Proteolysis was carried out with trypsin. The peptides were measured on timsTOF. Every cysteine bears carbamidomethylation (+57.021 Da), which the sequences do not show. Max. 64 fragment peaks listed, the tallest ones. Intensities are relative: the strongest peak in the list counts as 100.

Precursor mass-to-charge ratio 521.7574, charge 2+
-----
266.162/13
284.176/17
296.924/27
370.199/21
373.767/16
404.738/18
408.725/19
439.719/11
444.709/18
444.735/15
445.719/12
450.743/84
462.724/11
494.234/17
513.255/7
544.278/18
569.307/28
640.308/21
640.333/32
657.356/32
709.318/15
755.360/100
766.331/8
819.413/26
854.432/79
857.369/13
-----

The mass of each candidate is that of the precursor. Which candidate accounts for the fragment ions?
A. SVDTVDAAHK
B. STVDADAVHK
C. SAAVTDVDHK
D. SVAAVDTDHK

B fits best. Count of matched b and y ions: 2 for A, 5 for B, 1 for C and 1 for D.

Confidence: firm, 99%
Assigned peaks: 266.16 y2-H2O, 284.18 y2, 513.26 parent-NH3++, 569.31 y5, 640.33 y6, 755.36 y7, 854.43 y8